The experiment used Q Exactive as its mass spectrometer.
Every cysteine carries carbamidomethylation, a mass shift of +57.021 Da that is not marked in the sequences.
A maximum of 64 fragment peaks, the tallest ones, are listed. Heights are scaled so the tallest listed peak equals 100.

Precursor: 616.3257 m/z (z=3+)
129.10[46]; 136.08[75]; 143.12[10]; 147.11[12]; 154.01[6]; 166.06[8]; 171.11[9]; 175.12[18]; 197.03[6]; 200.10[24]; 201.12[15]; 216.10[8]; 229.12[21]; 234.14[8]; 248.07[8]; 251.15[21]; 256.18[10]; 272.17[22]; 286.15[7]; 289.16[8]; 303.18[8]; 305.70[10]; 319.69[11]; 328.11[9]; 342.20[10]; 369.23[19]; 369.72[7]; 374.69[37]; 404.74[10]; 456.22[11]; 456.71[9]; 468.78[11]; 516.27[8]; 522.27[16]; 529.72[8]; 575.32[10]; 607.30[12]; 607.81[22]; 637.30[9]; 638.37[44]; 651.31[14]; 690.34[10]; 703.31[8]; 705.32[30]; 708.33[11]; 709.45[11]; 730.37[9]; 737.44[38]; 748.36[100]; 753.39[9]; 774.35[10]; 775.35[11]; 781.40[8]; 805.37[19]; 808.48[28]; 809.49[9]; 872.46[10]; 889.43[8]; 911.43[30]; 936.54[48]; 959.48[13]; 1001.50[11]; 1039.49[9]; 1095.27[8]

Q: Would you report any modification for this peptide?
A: No, there is none to report.

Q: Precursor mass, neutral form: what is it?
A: It is 1845.955 Da, since (m/z − 1.00728) × 3 gives that value.

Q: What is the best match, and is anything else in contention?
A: {"VRPWVVAQYPESCKK": "near certain"}

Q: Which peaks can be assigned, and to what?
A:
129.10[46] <y1-H2O>; 136.08[75] <Y immonium>; 143.12[10] <internal-VA-CO>; 147.11[12] <y1>; 154.01[6] <?>; 166.06[8] <?>; 171.11[9] <internal-VA>; 175.12[18] <?>; 197.03[6] <?>; 200.10[24] <internal-AQ>; 201.12[15] <?>; 216.10[8] <?>; 229.12[21] <?>; 234.14[8] <?>; 248.07[8] <internal-SC>; 251.15[21] <?>; 256.18[10] <b2>; 272.17[22] <?>; 286.15[7] <internal-WV>; 289.16[8] <?>; 303.18[8] <?>; 305.70[10] <?>; 319.69[11] <b5(2+)>; 328.11[9] <?>; 342.20[10] <?>; 369.23[19] <b6(2+)>; 369.72[7] <b6(2+)+i>; 374.69[37] <y6(2+)>; 404.74[10] <b7(2+)>; 456.22[11] <y7(2+)>; 456.71[9] <?>; 468.78[11] <b8(2+)>; 516.27[8] <?>; 522.27[16] <y4>; 529.72[8] <?>; 575.32[10] <?>; 607.30[12] <?>; 607.81[22] <?>; 637.30[9] <?>; 638.37[44] <b5>; 651.31[14] <y5>; 690.34[10] <?>; 703.31[8] <?>; 705.32[30] <?>; 708.33[11] <?>; 709.45[11] <a6>; 730.37[9] <?>; 737.44[38] <b6>; 748.36[100] <y6>; 753.39[9] <?>; 774.35[10] <?>; 775.35[11] <?>; 781.40[8] <?>; 805.37[19] <?>; 808.48[28] <b7>; 809.49[9] <b7+i>; 872.46[10] <?>; 889.43[8] <?>; 911.43[30] <y7>; 936.54[48] <b8>; 959.48[13] <?>; 1001.50[11] <?>; 1039.49[9] <y8>; 1095.27[8] <?>